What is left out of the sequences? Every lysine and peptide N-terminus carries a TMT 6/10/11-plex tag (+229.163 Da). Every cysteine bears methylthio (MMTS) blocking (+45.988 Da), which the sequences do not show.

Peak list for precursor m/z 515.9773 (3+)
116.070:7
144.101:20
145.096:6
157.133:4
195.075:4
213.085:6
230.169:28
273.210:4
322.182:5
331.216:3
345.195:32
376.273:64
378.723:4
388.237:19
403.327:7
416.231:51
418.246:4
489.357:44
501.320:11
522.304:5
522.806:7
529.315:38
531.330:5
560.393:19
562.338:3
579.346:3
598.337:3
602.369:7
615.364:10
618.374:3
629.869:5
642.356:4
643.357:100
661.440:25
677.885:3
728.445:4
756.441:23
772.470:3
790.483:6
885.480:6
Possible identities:
1. DALNIETAIK (prob. 0.99)
Mods: only the fixed ones
Molecular formula: C63[13C]8H122N14[15N]2O21
Error: -5.1 ppm
Bond coverage: 9 of 9
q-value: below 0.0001
Observed mass: 1544.910 Da
Order taken from the database: none
What each peak is:
116.070:7 = ?
144.101:20 = ?
145.096:6 = ?
157.133:4 = ?
195.075:4 = ?
213.085:6 = ?
230.169:28 = tag ion
273.210:4 = ?
322.182:5 = ?
331.216:3 = ?
345.195:32 = b1
376.273:64 = y1
378.723:4 = ?
388.237:19 = a2
403.327:7 = ?
416.231:51 = b2
418.246:4 = ?
489.357:44 = y2
501.320:11 = a3
522.304:5 = ?
522.806:7 = ?
529.315:38 = b3
531.330:5 = ?
560.393:19 = y3
562.338:3 = ?
579.346:3 = ?
598.337:3 = ?
602.369:7 = ?
615.364:10 = a4
618.374:3 = ?
629.869:5 = ?
642.356:4 = ?
643.357:100 = b4
661.440:25 = y4
677.885:3 = ?
728.445:4 = a5
756.441:23 = b5
772.470:3 = y5-H2O
790.483:6 = y5
885.480:6 = b6

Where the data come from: Species listed for the study: Mus musculus and Rattus norvegicus. Proteins digested with trypsin, TMT 10-plex labelled, pooled, high-pH RP fractionated; biotinylated (formerly S-nitrosated) peptides enriched by avidin affinity; nano-LC C18 on Orbitrap, data-dependent CID MS/MS. The enzyme used for digestion was trypsin. The instrument used was Q Exactive HF.